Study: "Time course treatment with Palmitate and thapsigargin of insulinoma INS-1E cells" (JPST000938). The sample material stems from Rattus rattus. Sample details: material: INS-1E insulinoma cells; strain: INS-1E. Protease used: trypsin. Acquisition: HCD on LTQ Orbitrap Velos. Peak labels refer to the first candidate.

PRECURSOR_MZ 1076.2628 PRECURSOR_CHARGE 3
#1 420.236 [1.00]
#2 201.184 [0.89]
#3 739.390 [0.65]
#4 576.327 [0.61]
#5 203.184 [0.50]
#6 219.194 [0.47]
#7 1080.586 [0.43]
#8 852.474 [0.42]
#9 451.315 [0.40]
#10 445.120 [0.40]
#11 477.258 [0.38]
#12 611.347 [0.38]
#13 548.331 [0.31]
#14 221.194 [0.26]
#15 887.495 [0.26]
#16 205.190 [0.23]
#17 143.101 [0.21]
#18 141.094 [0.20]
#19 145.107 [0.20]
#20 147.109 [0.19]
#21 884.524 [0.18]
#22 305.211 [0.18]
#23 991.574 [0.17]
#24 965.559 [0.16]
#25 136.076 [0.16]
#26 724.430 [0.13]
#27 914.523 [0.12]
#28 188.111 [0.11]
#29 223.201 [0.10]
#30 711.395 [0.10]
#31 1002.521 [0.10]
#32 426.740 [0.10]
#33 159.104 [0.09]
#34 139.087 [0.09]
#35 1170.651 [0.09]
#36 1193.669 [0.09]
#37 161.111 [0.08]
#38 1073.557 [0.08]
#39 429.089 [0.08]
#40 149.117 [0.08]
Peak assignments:
136.076,immonium Y
305.211,intact tag
420.236,b1
451.315,y1
477.258,b2
548.331,a3
576.327,b3
611.347,y2
711.395,a4
724.430,y3
739.390,b4
852.474,b5
884.524,b11++
887.495,y4
965.559,b6
991.574,b13++
1002.521,y5
1073.557,y6
1080.586,b7
1170.651,b17++
1193.669,b8
Peptide: (itraq8)-DGVYILDLAAK(itraq8)VDATADYIC(cam)K(itraq8), very strong
PTMs: an iTRAQ 8-plex tag on the N-terminus, an iTRAQ 8-plex tag on K11, carbamidomethylation on C20 and an iTRAQ 8-plex tag on K21
Theoretical neutral mass: 3225.7723 Da
Matched intensity: 59%
Bond coverage: 16 of 20
Source protein: ATP-citrate synthase (Acly, P16638)
Position in protein: 210-230